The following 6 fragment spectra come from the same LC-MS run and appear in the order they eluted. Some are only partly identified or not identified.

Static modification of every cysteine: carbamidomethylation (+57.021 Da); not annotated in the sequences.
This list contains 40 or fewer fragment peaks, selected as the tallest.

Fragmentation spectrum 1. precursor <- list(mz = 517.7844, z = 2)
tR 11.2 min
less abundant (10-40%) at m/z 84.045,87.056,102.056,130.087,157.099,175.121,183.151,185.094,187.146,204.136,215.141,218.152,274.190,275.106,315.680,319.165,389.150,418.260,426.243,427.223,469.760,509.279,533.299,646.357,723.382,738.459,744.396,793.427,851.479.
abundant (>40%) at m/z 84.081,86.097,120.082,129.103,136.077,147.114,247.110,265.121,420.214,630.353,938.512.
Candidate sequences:
  PSKDEFIAK (very low)
Explained peaks:
m/z 147.114: y1
m/z 218.152: y2
m/z 185.094: b2
m/z 129.103: y1-H2O
m/z 130.087: y1-NH3
m/z 157.099: a2
m/z 84.045: imm(E-H2O)
m/z 84.081: imm(K-NH3)
m/z 86.097: imm(L/I)
m/z 102.056: imm(E)
m/z 120.082: imm(F)

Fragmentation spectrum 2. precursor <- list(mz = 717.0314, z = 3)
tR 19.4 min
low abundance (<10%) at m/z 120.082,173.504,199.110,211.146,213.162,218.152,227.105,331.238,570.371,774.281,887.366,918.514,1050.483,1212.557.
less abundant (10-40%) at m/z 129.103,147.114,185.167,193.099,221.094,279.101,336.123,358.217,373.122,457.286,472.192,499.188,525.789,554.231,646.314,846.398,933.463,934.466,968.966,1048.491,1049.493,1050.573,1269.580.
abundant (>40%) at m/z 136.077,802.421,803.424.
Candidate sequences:
  VLPECASDNLPVDKDIHIN (low)
Explained peaks:
m/z 1050.573: y9
m/z 525.789: y9²⁺
m/z 968.966: y17²⁺
m/z 213.162: b2
m/z 185.167: a2

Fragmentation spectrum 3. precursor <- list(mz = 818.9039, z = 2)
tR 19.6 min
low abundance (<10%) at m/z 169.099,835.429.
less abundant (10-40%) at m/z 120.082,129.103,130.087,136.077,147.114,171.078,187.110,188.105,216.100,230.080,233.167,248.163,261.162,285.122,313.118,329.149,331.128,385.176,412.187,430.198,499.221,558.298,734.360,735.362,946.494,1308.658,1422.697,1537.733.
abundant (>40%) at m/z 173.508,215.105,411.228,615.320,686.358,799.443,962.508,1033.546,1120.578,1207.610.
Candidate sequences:
  VDNTSSAYIAGFYTK (very high)
Explained peaks:
m/z 147.114: y1
m/z 248.163: y2
m/z 411.228: y3
m/z 558.298: y4
m/z 615.320: y5
m/z 686.358: y6
m/z 799.443: y7
m/z 962.508: y8
m/z 1033.546: y9
m/z 1120.578: y10
m/z 1207.610: y11
m/z 1308.658: y12
m/z 1422.697: y13
m/z 1537.733: y14
m/z 215.105: b2
m/z 329.149: b3
m/z 430.198: b4
m/z 129.103: y1-H2O
m/z 130.087: y1-NH3
m/z 412.187: b4-H2O
m/z 499.221: b5-H2O
m/z 187.110: a2
m/z 188.105: int(NT-CO)
m/z 216.100: int(NT)
m/z 230.080: int(DN)
m/z 313.118: int(DNT-H2O)
m/z 331.128: int(DNT)
m/z 120.082: imm(F)
m/z 136.077: imm(Y)

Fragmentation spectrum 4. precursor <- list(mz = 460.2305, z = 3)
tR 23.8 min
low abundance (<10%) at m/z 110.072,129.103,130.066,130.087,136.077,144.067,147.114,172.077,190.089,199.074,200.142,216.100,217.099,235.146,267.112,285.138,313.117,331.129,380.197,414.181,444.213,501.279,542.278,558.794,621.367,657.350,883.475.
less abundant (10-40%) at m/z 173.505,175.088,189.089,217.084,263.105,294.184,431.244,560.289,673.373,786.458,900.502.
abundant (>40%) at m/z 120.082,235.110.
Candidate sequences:
  DFDTNLLEHFK (very high)
Explained peaks:
m/z 147.114: y1
m/z 294.184: y2
m/z 431.244: y3
m/z 560.289: y4
m/z 673.373: y5
m/z 786.458: y6
m/z 900.502: y7
m/z 501.279: y8²⁺
m/z 558.794: y9²⁺
m/z 263.105: b2
m/z 129.103: y1-H2O
m/z 130.087: y1-NH3
m/z 542.278: y4-H2O
m/z 883.475: y7-NH3
m/z 235.110: a2
m/z 189.089: int(DT-CO)
m/z 199.074: int(DT-H2O)
m/z 216.100: int(TN)
m/z 217.084: int(DT)
m/z 267.112: int(EH)
m/z 285.138: int(HF)
m/z 313.117: int(DTN-H2O)
m/z 331.129: int(DTN)
m/z 380.197: int(LEH)
m/z 414.181: int(EHF)
m/z 444.213: int(DTNL)
m/z 110.072: imm(H)
m/z 120.082: imm(F)

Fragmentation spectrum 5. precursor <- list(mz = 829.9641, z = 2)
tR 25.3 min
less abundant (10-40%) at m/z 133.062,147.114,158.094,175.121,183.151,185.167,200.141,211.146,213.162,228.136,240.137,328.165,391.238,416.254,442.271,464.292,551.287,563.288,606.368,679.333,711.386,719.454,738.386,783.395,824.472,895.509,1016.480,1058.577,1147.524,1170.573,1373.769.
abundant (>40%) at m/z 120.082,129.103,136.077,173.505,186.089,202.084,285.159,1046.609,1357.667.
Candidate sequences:
  PVSGLFYAIGHTPATK (moderate)
Explained peaks:
m/z 147.114: y1
m/z 416.254: y4
m/z 711.386: y7
m/z 824.472: y8
m/z 895.509: y9
m/z 1058.577: y10
m/z 129.103: y1-H2O
m/z 120.082: imm(F)
m/z 136.077: imm(Y)

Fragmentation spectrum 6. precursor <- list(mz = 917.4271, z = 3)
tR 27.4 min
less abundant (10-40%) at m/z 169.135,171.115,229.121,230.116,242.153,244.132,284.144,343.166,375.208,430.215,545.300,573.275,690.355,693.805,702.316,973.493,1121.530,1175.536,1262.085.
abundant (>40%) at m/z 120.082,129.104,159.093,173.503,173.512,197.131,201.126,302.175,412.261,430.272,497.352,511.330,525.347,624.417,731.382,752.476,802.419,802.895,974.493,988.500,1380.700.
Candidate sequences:
  LDPTNDDDKEFINNMWAWDKPVS (high)
Explained peaks:
m/z 302.175: y3
m/z 430.272: y4
m/z 545.300: y5
m/z 731.382: y6
m/z 802.419: y7
m/z 988.500: y8
m/z 229.121: b2
m/z 412.261: y4-H2O
m/z 201.126: a2
m/z 375.208: int(FIN)
m/z 430.215: int(WDK)
m/z 120.082: imm(F)
m/z 159.093: imm(W)

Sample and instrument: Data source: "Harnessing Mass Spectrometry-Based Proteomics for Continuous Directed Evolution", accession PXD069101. The sample derives from Saccharomyces cerevisiae. Recorded for this sample: method: nano C18 LC, Orbitrap Fusion DDA, label-free. The proteins had been digested by trypsin. For these spectra the fragmentation method was HCD.